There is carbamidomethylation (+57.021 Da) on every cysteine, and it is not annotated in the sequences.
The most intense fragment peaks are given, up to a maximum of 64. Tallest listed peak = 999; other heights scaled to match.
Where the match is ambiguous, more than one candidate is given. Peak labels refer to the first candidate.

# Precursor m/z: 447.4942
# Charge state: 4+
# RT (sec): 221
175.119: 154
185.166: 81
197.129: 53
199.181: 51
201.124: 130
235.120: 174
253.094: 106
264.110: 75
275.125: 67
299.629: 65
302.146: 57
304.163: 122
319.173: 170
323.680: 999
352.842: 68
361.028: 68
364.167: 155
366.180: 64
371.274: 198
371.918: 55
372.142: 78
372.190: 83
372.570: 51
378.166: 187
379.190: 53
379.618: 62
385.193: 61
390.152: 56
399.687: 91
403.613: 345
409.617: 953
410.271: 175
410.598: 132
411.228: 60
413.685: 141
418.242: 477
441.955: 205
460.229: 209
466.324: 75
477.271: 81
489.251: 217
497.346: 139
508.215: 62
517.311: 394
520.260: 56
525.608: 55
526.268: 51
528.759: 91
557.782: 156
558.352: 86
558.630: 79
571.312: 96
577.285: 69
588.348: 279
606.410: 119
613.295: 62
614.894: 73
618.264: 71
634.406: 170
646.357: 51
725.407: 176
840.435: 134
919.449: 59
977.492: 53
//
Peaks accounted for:
175.119 y1+ +R
304.163 y2+ +E
646.357 y5+ +GK(me2)E
323.680 y5++
919.449 y8+ +TGD
460.229 y8++
528.759 y9++ +H
352.842 y9+++
577.285 y10++ +P
385.193 y10+++
525.608 y13+++ +QK(me2)H
558.630 y14+++ +V
497.346 b4+
634.406 b5+ +H
571.312 b10++
372.190 y6-H2O++
185.166 a2+
606.410 a5+
508.215 internal PHTGD
ID: IVQK(me2)HPHTGDGK(me2)EER
Estimated probability: 0.85
Other possibilities: nothing close
Theoretical neutral mass: 1785.9486 Da
Precursor mass error: -0.5 ppm
Measured neutral mass: 1785.948 Da
Order not fixed by the main ion series: Q3-K4, T8-D10, G11-E13

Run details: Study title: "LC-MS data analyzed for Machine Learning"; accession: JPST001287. Source organism: Mus musculus. Conditions of this sample: strain: C57BL/6; material: liver; health: healthy adult male; extract: tryptic and Lys-C peptides; mix: light and heavy dimethyl-labelled liver digest 1:1. Enzyme: trypsin. The instrument in this experiment was Q Exactive.